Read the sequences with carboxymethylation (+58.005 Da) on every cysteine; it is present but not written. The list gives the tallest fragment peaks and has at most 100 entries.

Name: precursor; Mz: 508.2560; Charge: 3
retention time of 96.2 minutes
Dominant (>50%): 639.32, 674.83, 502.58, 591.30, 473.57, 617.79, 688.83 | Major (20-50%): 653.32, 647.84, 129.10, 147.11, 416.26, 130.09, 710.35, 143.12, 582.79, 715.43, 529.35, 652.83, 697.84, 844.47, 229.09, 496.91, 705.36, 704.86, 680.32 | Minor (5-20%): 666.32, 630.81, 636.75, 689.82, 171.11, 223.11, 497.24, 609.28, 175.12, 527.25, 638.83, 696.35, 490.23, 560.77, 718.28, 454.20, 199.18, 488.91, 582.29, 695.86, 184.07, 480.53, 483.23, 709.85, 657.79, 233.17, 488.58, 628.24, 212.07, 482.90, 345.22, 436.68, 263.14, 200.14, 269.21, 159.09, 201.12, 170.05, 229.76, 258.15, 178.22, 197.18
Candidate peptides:
* NNLGELINTLNAAK plus a calcium ion in place of two protons (+37.947 Da), site not determined: doubtful
Peak labels: 129.10 -> y1-H2O | 130.09 -> y1-NH3 | 147.11 -> y1 | 200.14 -> y2-H2O | 201.12 -> y2-NH3 | 212.07 -> b2-NH3 | 229.09 -> b2 | 502.58 -> precursor-NH3+++ | 582.29 -> y11-H2O++ | 591.30 -> y11++ | 638.83 -> y12-H2O++ | 647.84 -> y12++ | 696.35 -> y13-NH3++ | 704.86 -> y13++ | 705.36 -> y13++ iso1

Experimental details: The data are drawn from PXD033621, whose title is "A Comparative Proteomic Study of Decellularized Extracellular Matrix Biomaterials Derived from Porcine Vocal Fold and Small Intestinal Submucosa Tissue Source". Origin (species): Sus scrofa. The sample: material: vocal fold; treatment: native (not decellularized). The proteins had been digested by trypsin. Spectrometer: Orbitrap Fusion.